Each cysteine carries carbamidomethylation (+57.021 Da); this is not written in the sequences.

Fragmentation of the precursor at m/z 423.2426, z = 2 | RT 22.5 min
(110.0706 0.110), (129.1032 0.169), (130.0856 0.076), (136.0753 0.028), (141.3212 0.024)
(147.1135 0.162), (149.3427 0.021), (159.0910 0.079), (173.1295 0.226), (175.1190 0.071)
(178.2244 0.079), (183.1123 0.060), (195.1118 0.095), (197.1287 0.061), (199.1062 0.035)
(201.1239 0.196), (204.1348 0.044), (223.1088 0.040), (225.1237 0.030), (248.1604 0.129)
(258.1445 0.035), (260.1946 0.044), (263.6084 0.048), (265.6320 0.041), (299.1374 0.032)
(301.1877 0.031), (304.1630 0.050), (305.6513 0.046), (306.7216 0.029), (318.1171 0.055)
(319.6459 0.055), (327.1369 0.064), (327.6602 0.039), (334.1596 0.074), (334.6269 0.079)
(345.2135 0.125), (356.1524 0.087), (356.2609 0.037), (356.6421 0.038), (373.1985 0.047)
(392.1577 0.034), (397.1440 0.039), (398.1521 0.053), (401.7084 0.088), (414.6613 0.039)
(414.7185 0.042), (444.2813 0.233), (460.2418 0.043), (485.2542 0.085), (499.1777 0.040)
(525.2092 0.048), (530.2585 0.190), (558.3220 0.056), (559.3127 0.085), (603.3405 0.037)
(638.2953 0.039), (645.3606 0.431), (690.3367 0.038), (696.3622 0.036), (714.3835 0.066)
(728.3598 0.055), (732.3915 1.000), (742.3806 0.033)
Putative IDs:
1) ISSNPVTK (99%)
Chemical formula: C36H64N10O13
Precursor mass error: +6.2 ppm
Matched intensity: 52%
Backbone bonds with an ion: 6 of 7
Neutral mass: 844.471 Da
Order not shown by the fragments: P5-V6
Peak labels:
m/z 732.3915: y7+
m/z 645.3606: y6+
m/z 444.2813: y4+
m/z 173.1295: a2+
m/z 201.1239: b2+
m/z 129.1032: y1-H2O+
m/z 147.1135: y1+
m/z 248.1604: y2+
m/z 130.0856: y1-NH3+
m/z 714.3835: y7-H2O+
m/z 197.1287: internal PV
m/z 183.1123: b2-H2O+
m/z 558.3220: y5+
m/z 299.1374: internal SNP

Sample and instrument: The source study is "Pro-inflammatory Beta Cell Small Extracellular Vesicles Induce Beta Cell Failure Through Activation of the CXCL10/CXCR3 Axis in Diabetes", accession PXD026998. The sample analysed here came from Mus musculus. Recorded for this sample: strain: MIN6; material: small extracellular vesicles from beta cells; treatment: pro-inflammatory cytokines. The peptides result from digestion with trypsin. The mass spectrometer used was Orbitrap Fusion Lumos, with HCD as the fragmentation method.